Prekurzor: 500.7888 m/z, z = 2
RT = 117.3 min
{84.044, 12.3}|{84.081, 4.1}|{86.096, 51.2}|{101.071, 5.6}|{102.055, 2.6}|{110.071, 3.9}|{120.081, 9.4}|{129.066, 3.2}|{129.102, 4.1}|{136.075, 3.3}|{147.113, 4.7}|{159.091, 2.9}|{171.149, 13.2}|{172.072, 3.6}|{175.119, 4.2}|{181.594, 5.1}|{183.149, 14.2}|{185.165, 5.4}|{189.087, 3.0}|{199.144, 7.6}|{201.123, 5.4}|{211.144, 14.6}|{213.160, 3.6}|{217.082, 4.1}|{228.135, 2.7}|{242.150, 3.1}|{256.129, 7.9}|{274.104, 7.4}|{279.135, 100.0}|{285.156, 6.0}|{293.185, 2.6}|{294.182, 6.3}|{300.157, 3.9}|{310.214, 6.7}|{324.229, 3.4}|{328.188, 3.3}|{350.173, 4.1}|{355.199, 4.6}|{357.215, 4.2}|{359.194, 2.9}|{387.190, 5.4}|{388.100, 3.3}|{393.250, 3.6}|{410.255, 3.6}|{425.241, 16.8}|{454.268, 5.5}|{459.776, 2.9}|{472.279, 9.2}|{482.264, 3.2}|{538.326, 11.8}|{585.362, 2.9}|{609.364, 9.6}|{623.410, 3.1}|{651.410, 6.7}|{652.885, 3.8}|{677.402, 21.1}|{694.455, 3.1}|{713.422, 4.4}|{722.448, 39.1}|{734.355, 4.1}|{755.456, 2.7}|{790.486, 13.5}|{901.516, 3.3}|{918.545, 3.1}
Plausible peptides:
1. LPIVDIAPY | fairly confident
Mods: none
Elemental formula: C49H77N9O13
Monoisotopic mass: 999.5641 Da
Precursor error: -1.0 ppm
Matched intensity: 55%
Protein match: Collagen alpha-1(III) chain (COL3A1, P02461)
Measured neutral mass: 999.563 Da
Termini: one end was not made by the enzyme
Stretches of unproven order: L1-P2, V4-D5, P8-Y9
Marked peaks: imm L/I 86.096 | imm Y 136.075 | a2 183.149 | int IV-CO 185.165 | b2 211.144 | int IV 213.160 | y2 279.135 | int DIA 300.157 | int PIV 310.214 | b3 324.229 | int IVD 328.188 | y3 350.173 | int PIVD 425.241 | b5 538.326 | int PIVDIA 609.364 | b6 651.410 | a7 694.455 | b7 722.448

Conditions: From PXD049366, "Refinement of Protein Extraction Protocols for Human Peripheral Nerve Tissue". The material is from Homo sapiens. Sample details: material: sural nerve tissue, fresh frozen; extract: RIPA buffer then 8 M urea, Bullet Blender; dose: 10000 µg tissue. The sample was digested using trypsin. For these measurements the instrument was Orbitrap Eclipse and fragmentation was done by HCD.